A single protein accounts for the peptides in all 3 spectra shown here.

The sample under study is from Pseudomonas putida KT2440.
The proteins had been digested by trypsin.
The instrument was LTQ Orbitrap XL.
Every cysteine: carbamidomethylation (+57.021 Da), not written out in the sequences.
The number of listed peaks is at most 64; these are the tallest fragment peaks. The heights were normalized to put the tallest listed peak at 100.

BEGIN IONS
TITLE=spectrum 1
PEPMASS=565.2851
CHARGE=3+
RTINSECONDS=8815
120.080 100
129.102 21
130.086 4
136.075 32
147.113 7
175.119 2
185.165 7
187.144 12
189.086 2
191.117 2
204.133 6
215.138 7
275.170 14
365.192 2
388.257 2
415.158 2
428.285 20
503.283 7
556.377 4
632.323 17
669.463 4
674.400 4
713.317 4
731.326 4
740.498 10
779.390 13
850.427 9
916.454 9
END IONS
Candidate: YLDHTTIAFEDIAGK - firm, 99%
Interpreted peaks:
m/z 120.080: immonium F
m/z 129.102: y1-H2O
m/z 130.086: y1-NH3
m/z 136.075: immonium Y
m/z 147.113: y1
m/z 187.144: int. TI-CO
m/z 204.133: y2
m/z 215.138: int. TI
m/z 275.170: y3
m/z 388.257: y4
m/z 503.283: y5
m/z 632.323: y6
m/z 713.317: b6-H2O
m/z 731.326: b6
m/z 779.390: y7
m/z 850.427: y8

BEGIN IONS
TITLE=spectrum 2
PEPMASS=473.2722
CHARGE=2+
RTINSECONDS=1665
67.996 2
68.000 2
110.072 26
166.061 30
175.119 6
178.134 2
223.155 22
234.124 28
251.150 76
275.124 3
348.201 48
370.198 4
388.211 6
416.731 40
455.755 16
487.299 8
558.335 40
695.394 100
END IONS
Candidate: LHHALQAR - firm, 99%
Interpreted peaks:
m/z 110.072: immonium H
m/z 175.119: y1
m/z 223.155: a2
m/z 251.150: b2
m/z 275.124: int. HH
m/z 348.201: y6²⁺
m/z 370.198: b3-H2O
m/z 388.211: b3
m/z 416.731: y7²⁺
m/z 487.299: y4
m/z 558.335: y5
m/z 695.394: y6

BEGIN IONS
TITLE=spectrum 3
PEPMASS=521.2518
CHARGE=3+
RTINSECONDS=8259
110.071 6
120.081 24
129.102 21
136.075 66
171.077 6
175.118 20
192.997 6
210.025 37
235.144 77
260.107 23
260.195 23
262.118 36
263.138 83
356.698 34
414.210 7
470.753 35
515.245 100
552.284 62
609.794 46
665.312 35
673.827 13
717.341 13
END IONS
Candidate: QSQDYIDRYFAR - firm, 99%
Interpreted peaks:
m/z 120.081: immonium F
m/z 136.075: immonium Y
m/z 175.118: y1
m/z 356.698: y5²⁺
m/z 414.210: y6²⁺
m/z 470.753: y7²⁺
m/z 515.245: prec-H2O³⁺
m/z 552.284: y8²⁺
m/z 609.794: y9²⁺
m/z 665.312: y10-NH3²⁺
m/z 673.827: y10²⁺
m/z 717.341: y11²⁺

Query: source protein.
DNA polymerase I (polA, Q88RK6).

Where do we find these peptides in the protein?
YLDHTTIAFEDIAGK (451-465), LHHALQAR (494-501), QSQDYIDRYFAR (770-781).

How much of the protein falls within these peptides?
4%, that is 35 of 915 residues.